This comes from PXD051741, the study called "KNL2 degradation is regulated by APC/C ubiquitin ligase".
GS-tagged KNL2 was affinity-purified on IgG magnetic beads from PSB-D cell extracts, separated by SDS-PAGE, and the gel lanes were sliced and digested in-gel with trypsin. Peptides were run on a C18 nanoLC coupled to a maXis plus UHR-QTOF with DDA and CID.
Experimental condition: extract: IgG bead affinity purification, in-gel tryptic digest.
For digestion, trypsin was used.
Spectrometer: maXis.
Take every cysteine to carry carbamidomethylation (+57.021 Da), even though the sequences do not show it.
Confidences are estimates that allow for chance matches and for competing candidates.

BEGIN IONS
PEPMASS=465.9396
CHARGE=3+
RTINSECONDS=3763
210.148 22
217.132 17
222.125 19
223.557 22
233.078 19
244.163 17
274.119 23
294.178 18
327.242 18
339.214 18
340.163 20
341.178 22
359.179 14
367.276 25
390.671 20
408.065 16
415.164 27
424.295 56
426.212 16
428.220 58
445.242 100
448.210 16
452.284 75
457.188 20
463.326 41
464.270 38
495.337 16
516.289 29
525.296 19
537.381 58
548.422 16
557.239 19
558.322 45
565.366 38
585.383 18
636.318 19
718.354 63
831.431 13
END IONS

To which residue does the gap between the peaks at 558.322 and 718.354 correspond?
For a gap of 160.032, the match is cysteine (C) with carbamidomethylation, with residue mass 160.031.

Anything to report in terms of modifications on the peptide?
No.

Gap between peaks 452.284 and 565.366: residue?
The separation is 113.082, consistent with leucine or isoleucine (L/I) at residue mass 113.084.

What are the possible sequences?
PLALGLLCISNPK (99%)

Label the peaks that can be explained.
m/z 244.163: y2
m/z 341.178: y3-NH3
m/z 428.220: y4-NH3
m/z 445.242: y4
m/z 452.284: b5
m/z 558.322: y5
m/z 565.366: b6
m/z 718.354: y6
m/z 831.431: y7

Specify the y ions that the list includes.
y2, y4, y5, y6 and y7.

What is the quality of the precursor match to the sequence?
With a calculated m/z of 465.9391, the error comes to +1.0 ppm.

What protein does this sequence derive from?
26S proteasome non-ATPase regulatory subunit 2 homolog A (RPN1A, Q9SIV2), residues 673 to 685; number of other genes with the same peptide: 3.

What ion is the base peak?
The ion y4 gives the peak at m/z 445.242; it corresponds to the last 4 residues (SNPK), charge 1+.